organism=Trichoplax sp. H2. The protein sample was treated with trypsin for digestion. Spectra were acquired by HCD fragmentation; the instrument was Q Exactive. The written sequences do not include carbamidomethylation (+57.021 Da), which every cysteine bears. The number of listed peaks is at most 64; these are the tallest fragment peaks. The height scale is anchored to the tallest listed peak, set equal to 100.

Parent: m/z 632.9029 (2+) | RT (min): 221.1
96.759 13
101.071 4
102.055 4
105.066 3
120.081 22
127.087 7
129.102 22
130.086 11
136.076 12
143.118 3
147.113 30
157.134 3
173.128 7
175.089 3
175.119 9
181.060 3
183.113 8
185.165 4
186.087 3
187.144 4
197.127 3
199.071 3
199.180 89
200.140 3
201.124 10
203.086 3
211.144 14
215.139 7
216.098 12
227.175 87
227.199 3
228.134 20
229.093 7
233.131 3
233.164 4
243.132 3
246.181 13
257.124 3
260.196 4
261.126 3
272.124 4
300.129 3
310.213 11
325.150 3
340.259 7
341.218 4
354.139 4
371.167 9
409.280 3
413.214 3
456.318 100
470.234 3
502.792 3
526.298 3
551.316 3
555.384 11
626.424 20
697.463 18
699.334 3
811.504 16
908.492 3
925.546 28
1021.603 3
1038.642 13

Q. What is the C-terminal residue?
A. Lysine (K).

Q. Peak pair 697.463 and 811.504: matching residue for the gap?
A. Taking the difference yields 114.041, in agreement with asparagine (N), residue mass 114.043.

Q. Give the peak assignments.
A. 147.113 = y1 +K, 246.181 = y2 +V, 456.318 = y4 +PL, 555.384 = y5 +V, 626.424 = y6 +A, 697.463 = y7 +A, 811.504 = y8 +N, 925.546 = y9 +N, 227.175 = b2 +IL, 340.259 = b3 +L, 129.102 = y1-H2O, 130.086 = y1-NH3, 1021.603 = y10-NH3, 551.316 = b5-NH3, 199.180 = a2, 186.087 = internal NA, 197.127 = internal VP, 200.140 = internal LN-CO, 211.144 = internal PL, 228.134 = internal LN, 229.093 = internal NN, 257.124 = internal NAA, 300.129 = internal NNA, 310.213 = internal VPL, 341.218 = internal LLN, 371.167 = internal NNAA, 409.280 = internal VPLV, 413.214 = internal LNNA

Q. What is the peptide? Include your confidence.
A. ILLNNAAVPLVK, probability 99%

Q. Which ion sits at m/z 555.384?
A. The annotation at m/z 555.384 is y5, which stands for the last 5 residues (VPLVK), charge 1+.

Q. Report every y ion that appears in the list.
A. y1, y2, y4, y5, y6, y7, y8 and y9.

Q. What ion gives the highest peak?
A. The peak at m/z 456.318 is assigned to y4, which represents the last 4 residues (PLVK), charge 1+.

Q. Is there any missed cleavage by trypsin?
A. Zero missed sites.